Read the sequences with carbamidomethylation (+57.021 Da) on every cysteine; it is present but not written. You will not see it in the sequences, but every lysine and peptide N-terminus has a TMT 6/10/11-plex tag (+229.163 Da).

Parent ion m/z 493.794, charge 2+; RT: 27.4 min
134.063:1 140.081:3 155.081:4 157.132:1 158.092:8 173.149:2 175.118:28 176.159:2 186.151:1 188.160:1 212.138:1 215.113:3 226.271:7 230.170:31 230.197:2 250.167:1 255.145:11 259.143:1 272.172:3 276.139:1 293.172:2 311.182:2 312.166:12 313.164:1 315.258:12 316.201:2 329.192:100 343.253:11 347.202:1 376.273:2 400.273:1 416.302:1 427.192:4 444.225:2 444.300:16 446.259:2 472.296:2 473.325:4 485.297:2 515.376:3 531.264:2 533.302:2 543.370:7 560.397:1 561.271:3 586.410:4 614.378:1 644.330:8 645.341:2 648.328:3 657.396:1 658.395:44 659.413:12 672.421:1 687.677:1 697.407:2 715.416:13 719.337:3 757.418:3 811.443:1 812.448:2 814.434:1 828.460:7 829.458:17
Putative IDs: {"ITVDGPR": "tentative, 50%", "LTVDGPR": "tentative, 50%"}
The sequence fits with Ile and with Leu.
Peak identities for the leading candidate:
175.118: y1
272.172: y2
329.192: y3
644.330: y6
343.253: b1
444.300: b2
543.370: b3
658.395: b4
715.416: b5
158.092: y1-NH3
255.145: y2-NH3
311.182: y3-H2O
312.166: y3-NH3
427.192: y4-NH3
697.407: b5-H2O
315.258: a1
416.302: a2
515.376: a3
155.081: internal GP
230.170: intact tag

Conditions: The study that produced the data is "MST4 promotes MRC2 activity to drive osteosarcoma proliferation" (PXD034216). The origin of the sample is Homo sapiens. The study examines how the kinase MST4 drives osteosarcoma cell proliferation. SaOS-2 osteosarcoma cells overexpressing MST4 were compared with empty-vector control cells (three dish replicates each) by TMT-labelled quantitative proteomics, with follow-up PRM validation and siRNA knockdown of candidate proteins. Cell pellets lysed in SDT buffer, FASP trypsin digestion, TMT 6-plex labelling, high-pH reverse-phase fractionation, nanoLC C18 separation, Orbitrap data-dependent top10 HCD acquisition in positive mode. Recorded for this sample: strain: SaOS-2; material: osteosarcoma cells; tmt mix: MST4 overexpression and empty vector control, three replicates each. Protein digestion was performed with trypsin. How were the spectra acquired? On Orbitrap Fusion, using HCD.